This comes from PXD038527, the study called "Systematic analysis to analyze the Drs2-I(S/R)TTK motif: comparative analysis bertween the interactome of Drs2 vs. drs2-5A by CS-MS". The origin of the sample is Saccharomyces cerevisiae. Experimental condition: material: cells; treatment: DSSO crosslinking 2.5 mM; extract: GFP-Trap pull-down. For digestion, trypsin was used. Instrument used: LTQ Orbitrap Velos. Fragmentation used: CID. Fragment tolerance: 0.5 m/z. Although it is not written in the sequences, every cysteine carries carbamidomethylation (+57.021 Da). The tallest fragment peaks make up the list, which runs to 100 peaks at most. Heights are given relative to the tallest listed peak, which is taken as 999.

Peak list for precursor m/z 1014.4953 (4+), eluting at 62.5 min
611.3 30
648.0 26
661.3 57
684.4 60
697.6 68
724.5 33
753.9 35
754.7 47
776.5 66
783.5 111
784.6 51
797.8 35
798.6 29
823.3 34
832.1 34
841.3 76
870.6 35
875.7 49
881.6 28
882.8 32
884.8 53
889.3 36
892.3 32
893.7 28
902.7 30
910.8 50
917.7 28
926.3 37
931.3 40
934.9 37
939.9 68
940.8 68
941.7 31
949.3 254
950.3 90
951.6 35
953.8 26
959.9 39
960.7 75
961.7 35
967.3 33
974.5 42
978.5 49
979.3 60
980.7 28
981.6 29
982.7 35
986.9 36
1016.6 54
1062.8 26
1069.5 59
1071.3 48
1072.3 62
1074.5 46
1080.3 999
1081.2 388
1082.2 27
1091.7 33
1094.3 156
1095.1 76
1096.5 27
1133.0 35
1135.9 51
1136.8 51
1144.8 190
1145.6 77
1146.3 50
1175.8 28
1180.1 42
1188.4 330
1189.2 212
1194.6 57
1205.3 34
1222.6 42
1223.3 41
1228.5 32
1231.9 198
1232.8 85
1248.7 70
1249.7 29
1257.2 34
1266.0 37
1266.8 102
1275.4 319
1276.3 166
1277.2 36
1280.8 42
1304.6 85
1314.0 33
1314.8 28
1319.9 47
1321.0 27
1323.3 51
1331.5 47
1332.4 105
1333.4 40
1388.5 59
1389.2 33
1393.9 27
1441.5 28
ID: VKSEEPIPADTIILSSSEPEGLCYIETANLDGETNLK plus a sodium ion in place of a proton (+21.982 Da), site not determined
Certainty: about even, 40%
Other possibilities: something unlisted - about even, 60%
Ion assignments: 1080.3 is y19++ | 1188.4 is y21++ | 1275.4 is y23++ | 949.3 is b18++ | 1231.9 is y22++ | 1144.8 is y20++ | 783.5 is b7 | 1304.6 is y12 | 776.5 is y7 | 784.6 is b7 isotope | 1074.5 is y10 | 1280.8 is b12 | 951.6 is b9 | 1393.9 is b13